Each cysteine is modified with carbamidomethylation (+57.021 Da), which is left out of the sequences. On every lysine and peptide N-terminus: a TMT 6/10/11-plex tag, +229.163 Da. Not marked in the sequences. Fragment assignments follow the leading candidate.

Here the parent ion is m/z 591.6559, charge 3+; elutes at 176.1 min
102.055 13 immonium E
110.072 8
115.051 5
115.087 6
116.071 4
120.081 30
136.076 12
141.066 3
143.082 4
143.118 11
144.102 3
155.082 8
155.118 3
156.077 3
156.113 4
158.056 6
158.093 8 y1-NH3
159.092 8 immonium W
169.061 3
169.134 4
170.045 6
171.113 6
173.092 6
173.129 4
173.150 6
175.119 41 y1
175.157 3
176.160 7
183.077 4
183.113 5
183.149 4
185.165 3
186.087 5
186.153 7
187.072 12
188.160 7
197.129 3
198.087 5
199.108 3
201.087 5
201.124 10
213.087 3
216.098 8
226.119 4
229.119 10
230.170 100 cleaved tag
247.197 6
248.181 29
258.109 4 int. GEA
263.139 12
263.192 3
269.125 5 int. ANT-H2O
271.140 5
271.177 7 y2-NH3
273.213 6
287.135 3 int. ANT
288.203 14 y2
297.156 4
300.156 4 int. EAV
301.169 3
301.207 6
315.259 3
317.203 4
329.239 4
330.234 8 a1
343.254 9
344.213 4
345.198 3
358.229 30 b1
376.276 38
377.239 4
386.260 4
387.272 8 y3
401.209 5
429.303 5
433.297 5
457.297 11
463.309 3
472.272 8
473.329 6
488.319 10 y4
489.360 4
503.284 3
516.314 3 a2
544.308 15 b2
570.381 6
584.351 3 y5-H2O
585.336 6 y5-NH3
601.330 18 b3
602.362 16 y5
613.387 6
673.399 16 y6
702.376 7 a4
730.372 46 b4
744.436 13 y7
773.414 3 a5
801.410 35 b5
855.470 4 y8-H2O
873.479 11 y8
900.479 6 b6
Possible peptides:
- QWGEAVEAANTVLR: confident, 99%
Modifications: only the fixed ones
Molecular formula: C75[13C]4H126N21[15N]O24
Error: +2.2 ppm
Intensity explained: 50%
Bonds covered: 13 of 13
Measured neutral mass: 1771.946 Da
Residues the ladder does not order: none

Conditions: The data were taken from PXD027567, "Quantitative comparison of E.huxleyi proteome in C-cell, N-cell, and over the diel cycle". Sample source (organism): Emiliania huxleyi. Peptides were produced with trypsin as the protease. Instrument: Q Exactive HF, HCD.